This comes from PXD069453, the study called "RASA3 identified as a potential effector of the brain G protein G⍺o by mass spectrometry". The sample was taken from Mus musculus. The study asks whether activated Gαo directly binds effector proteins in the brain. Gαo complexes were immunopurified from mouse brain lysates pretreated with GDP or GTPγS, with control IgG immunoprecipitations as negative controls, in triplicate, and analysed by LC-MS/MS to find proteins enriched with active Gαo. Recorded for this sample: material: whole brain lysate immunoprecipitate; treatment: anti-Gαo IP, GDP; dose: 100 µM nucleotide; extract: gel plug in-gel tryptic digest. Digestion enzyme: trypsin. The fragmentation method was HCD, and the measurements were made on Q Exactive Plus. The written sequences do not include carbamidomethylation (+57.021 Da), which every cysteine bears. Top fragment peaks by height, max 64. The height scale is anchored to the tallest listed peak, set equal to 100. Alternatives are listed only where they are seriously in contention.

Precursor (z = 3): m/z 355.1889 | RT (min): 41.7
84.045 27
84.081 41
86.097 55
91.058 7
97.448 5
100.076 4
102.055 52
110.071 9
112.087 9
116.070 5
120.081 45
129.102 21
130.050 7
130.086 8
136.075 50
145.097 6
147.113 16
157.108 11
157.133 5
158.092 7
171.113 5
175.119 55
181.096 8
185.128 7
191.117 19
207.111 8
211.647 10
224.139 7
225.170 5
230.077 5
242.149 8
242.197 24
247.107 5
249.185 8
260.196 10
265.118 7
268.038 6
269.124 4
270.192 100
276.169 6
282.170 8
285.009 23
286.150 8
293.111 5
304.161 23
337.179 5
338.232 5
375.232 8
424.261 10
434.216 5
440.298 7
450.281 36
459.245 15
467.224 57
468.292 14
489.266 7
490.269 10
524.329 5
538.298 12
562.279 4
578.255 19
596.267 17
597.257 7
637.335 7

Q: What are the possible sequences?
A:
#1 RLPTEYER (firm, 99%)

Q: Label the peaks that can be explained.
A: [(175.119, "y1+"), (304.161, "y2+"), (467.224, "y3+"), (596.267, "y4+"), (270.192, "b2+"), (468.292, "b4+"), (157.108, "y1-H2O+"), (158.092, "y1-NH3+"), (286.150, "y2-H2O+"), (578.255, "y4-H2O+"), (450.281, "b4-H2O+"), (242.197, "a2+"), (440.298, "a4+"), (265.118, "internal-EY-CO"), (293.111, "internal-EY"), (84.045, "Imm-E-H2O"), (86.097, "Imm-L/I"), (102.055, "Imm-E"), (112.087, "Imm-R-NH3"), (136.075, "Imm-Y")]

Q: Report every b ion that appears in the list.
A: b2 and b4.

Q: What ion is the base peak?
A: The ion b2+ gives the peak at m/z 270.192; it corresponds to the first 2 residues (RL), charge 1+.

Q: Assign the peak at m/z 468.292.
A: The ion observed at m/z 468.292 is b4+. It represents the first 4 residues (RLPT), charge 1+.